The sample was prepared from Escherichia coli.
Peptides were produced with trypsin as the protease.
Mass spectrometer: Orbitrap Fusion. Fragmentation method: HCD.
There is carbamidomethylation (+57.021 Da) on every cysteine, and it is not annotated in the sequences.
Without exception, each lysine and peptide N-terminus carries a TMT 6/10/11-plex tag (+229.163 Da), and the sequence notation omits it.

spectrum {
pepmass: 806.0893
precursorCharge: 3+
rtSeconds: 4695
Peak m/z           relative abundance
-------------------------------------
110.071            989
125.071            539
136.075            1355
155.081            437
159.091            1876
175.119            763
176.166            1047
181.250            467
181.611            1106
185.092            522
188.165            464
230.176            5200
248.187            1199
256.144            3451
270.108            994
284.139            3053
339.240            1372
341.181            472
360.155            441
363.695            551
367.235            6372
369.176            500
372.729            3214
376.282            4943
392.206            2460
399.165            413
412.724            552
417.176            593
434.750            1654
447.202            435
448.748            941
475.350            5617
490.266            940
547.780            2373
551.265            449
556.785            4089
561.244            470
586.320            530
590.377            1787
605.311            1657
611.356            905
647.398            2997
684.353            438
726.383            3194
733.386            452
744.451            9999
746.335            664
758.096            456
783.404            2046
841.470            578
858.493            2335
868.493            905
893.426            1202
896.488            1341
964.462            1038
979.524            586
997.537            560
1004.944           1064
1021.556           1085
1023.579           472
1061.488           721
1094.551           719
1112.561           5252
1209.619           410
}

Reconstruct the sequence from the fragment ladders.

From precursor m/z 806.0893 and charge 3+, the neutral mass comes to 2415.246 Da.

y ladder, starting at 19.018 for water plus a proton, read from the C-terminus:
y1 376.282: +357.264 = K(+229.16)
y2 475.350: +99.068 = V
y3 590.377: +115.027 = D
y4 647.398: +57.021 = G
y5 744.451: +97.053 = P
y6 858.493: +114.042 = N
y7 1021.556: +163.063 = Y
From the final y ion to the whole peptide (MH+): 1394.70 = a gap of unknown composition

Stepping through the b ions from the N-terminus, beginning from a proton (1.007):
b1 367.235: +366.228 = H with the terminal +229.16
b3 611.356: +244.121 = perhaps F + P, or L/I + M (order unknown)
b4 726.383: +115.027 = D
b5 783.404: +57.021 = G
b6 896.488: +113.084 = L/I
b7 997.537: +101.049 = T
b8 1112.561: +115.024 = D
b9 1209.619: +97.058 = P

b 1209.619 plus y 1021.556 differs from the neutral mass plus two protons by 186.09 = W

Putting the steps together: H[gap 244.121]DGLTDPWYNPGDVK. This is not a full sequence. Each L may be isoleucine.

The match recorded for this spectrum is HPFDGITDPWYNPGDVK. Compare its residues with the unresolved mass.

PF weighs 244.121, for the gap of 244.121.
Whole peptide: calculated 2415.226 Da, measured 2415.246.

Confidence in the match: high
Marked peaks:
110.071,H immonium
136.075,Y immonium
155.081,PG internal
159.091,W immonium
256.144,PW-CO internal
270.108,PGD internal
284.139,PW internal
339.240,a(1)
360.155,PFD internal
363.695,b(4)^2+
367.235,b(1)
369.176,PGDV internal
372.729,y(5)^2+
376.282,y(1)
392.206,b(5)^2+
447.202,PWY internal
448.748,b(6)^2+
475.350,y(2)
490.266,b(7)-H2O^2+
547.780,b(8)-H2O^2+
556.785,b(8)^2+
590.377,y(3)
605.311,b(9)^2+
611.356,b(3)
647.398,y(4)
726.383,b(4)
744.451,y(5)
783.404,b(5)
841.470,y(6)-NH3
858.493,y(6)
868.493,a(6)
896.488,b(6)
979.524,b(7)-H2O
997.537,b(7)
1021.556,y(7)
1094.551,b(8)-H2O
1112.561,b(8)
1209.619,b(9)